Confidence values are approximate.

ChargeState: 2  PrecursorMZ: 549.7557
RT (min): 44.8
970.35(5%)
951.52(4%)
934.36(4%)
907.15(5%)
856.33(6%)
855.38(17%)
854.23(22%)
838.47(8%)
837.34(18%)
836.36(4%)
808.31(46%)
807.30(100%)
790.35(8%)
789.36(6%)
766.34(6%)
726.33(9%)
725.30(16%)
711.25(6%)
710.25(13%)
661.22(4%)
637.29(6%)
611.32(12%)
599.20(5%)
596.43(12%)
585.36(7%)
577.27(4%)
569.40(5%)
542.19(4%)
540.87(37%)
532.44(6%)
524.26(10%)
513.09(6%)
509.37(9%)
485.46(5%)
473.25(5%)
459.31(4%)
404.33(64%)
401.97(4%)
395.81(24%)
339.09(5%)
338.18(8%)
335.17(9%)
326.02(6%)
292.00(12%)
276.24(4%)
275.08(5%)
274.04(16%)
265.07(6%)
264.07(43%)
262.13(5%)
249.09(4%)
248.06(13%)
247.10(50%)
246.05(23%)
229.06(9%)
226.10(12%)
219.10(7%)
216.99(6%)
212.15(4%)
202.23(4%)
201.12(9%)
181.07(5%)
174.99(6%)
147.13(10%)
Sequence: QYPNNFGMK
Match confidence: high, 99%
Modifications: none; Calculated mass: 1097.4964 Da; Precursor error: +0.4 ppm; Share of listed intensity explained: 49%; Cleavages seen: 6 of 8; Protein match: Peptidase, M20/M25/M40 family (HMPREF0389_00450, D6GS93); Protein's organism: Filifactor alocis; Neutral mass: 1097.497 Da
What each peak is:
147.13 → y1
335.17 → y3
596.43 → y5
710.25 → y6
807.30 → y7
404.33 → y7++
970.35 → y8
292.00 → b2
789.36 → y7-H2O
790.35 → y7-NH3
274.04 → b2-H2O
599.20 → b5-H2O
934.36 → b8-H2O
264.07 → a2
540.87 → precursor-H2O++
711.25 → y6 13C
808.31 → y7 13C

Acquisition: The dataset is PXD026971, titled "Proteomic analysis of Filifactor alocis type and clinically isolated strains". Taxonomy: Filifactor alocis. The sample: material: cells; medium: fastidious anaerobe agar; time: 3 days; extract: tryptic digest (PreOmics iST). Digestion enzyme: trypsin. Acquisition: HCD on Orbitrap Fusion. Fragment tolerance: 0.5 m/z.